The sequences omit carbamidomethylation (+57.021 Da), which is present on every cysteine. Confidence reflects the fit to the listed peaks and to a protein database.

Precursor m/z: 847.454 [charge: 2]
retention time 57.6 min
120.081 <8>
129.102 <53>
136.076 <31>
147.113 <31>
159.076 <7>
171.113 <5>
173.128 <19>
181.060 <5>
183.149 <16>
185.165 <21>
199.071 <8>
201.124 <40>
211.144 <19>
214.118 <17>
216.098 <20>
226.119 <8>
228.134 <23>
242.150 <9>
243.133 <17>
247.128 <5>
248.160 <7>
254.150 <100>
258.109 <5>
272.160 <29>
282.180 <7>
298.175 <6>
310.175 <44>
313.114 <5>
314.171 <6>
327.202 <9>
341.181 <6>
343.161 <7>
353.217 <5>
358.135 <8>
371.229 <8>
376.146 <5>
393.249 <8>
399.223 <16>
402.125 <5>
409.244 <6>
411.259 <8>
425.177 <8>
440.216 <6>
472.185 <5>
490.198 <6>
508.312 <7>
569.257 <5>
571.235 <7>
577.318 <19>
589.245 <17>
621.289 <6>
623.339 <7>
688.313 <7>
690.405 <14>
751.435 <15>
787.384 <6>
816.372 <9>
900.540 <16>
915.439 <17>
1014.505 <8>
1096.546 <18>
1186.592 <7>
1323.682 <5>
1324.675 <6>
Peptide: ASLVNLTEDKDVVYK
Reliability: 99%
Modifications: none; Intensity explained: 45%; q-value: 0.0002; Observed mass: 1692.893 Da
Assignments: y1-18 129.102, Y immonium 136.076, y1 147.113, b2 159.076, b3-18 254.150, b3 272.160, y2 310.175, internal DVV 314.171, internal LVN 327.202, b4-18 353.217, b4 371.229, y3 409.244, y4 508.312, y5 623.339, y6 751.435, y9 1096.546, b11 1186.592, y11 1323.682, y11 isotope 1324.675

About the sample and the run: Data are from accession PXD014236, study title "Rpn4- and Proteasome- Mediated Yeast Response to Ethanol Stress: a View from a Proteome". Sampled organism(s): Saccharomyces cerevisiae. Recorded for this sample: medium: YPD. The protein sample was treated with trypsin for digestion. Note that the instrument was Q Exactive HF.